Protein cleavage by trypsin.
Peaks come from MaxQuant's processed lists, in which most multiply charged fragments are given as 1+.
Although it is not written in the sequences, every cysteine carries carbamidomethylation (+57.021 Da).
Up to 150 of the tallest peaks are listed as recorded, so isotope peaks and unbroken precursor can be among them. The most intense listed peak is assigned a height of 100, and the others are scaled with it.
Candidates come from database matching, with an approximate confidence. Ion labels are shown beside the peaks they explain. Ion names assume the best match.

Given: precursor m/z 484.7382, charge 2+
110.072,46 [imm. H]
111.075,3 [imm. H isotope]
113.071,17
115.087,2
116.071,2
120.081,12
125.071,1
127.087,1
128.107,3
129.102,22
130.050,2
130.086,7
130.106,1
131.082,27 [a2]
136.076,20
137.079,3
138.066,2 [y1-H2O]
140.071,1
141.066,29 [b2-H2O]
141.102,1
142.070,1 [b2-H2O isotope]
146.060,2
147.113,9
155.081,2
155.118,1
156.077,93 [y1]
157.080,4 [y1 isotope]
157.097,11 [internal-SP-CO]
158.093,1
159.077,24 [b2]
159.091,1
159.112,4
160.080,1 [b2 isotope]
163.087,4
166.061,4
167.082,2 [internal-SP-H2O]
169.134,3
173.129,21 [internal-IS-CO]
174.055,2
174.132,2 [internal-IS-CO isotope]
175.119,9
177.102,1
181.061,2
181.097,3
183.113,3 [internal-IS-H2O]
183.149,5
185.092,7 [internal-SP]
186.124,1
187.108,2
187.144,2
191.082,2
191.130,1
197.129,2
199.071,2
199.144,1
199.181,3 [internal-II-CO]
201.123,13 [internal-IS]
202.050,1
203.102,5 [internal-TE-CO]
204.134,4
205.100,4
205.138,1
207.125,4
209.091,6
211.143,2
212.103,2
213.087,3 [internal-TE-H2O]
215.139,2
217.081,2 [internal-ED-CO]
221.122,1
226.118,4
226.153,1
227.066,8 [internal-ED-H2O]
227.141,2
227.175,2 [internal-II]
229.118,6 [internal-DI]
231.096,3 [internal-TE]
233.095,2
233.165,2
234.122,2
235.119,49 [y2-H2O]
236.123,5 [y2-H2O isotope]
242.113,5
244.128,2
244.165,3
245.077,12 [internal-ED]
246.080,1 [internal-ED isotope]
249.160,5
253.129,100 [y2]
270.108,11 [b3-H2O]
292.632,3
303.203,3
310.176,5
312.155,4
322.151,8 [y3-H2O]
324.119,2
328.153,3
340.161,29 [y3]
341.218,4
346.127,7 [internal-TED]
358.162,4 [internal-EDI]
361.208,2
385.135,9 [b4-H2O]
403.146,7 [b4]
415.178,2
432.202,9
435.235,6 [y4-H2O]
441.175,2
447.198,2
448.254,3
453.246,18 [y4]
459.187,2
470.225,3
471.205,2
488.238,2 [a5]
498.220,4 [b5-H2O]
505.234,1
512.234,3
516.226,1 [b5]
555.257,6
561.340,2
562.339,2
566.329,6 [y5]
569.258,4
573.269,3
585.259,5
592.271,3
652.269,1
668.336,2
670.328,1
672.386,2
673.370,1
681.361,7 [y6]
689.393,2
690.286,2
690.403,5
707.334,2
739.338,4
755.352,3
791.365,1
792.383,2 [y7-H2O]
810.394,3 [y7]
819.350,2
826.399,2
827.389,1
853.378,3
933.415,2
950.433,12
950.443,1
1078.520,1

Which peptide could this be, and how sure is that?
GTEDIISPH
Confidence: very high
Next best: nothing close